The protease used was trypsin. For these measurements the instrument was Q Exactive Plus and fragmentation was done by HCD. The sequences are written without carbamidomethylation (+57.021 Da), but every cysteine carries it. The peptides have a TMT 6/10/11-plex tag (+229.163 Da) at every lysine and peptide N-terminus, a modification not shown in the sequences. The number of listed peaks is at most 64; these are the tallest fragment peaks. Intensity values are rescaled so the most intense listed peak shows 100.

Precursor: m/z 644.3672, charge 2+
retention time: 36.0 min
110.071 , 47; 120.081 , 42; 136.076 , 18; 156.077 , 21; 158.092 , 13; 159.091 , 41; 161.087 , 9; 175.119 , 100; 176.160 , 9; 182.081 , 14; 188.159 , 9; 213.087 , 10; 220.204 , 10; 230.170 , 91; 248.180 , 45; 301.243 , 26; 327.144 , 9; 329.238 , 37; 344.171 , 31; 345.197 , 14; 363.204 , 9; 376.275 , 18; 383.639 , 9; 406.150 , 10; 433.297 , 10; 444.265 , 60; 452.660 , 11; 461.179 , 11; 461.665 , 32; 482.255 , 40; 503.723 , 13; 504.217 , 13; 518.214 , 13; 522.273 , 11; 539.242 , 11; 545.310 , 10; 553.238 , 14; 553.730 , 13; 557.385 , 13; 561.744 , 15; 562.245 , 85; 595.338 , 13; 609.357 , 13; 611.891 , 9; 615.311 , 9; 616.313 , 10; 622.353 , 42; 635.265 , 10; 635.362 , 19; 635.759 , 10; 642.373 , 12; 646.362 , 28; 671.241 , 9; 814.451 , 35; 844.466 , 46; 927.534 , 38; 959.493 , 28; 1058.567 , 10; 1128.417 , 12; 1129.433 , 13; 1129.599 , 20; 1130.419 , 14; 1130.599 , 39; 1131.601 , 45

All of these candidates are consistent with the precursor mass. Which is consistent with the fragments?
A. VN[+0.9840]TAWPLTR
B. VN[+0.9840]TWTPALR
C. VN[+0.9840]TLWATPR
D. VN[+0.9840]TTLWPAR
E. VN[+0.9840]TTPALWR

(E)
b and y ion matches: 6 for A, 6 for B, 6 for C, 8 for D and 10 for E.

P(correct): 99%
Fragment annotation: y1 175.119, intact tag 230.170, b2 444.265, y7 844.466, immonium W 159.091, b7 927.534, b1 329.238, b6 814.451, y2-NH3 344.171, y8 959.493, b4 646.362, a1 301.243, p-H2O^2+ 635.362, y1-NH3 158.092, y5 642.373, b3 545.310, y6-H2O^2+ 363.204